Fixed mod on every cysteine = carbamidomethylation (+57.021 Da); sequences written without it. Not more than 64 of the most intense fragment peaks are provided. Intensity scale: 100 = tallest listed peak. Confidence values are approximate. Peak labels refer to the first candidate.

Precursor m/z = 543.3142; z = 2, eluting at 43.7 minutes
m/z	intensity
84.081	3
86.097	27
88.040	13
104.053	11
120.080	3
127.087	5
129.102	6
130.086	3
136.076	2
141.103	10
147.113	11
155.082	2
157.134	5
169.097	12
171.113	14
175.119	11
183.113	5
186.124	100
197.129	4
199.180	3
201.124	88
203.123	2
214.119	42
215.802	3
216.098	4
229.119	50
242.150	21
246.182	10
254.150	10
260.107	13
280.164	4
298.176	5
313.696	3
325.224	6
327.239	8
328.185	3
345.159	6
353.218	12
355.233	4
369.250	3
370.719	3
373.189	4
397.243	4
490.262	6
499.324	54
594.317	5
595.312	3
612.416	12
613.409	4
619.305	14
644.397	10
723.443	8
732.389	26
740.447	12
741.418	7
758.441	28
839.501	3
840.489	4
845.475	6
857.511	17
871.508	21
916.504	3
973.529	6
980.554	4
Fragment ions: y1 (147.113); y2 (246.182); y6 (644.397); y7 (758.441); y8 (857.511); b2 (229.119); b3 (328.185); y1-H2O (129.102); y1-NH3 (130.086); y6-H2O++ (313.696); y7-NH3 (741.418); y7-H2O++ (370.719); y8-H2O (839.501); y8-NH3 (840.489); a1 (88.040); a2 (201.124); int PSL-H2O (280.164); int PSL (298.176); int PSLV (397.243); Imm-K-NH3 (84.081); Imm-L/I (86.097)
Sequence: DLVNTPSLVK
Estimated confidence: 0.99
Runners-up: none close
PTMs: none
Formula: C48H84N12O16
Matched intensity: 37%
Bond coverage: 5 of 9
From protein: Probable cytosol aminopeptidase (pepA, Q0RCV5)
Taxon: Frankia alni
Order not fixed by the main ion series: D1-L2, T5-L8

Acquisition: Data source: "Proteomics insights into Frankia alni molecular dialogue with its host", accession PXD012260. Material from Frankia alni ACN14a was analysed. Sample conditions: strain: ACN14a. Digestion was done with trypsin. Acquired on Q Exactive.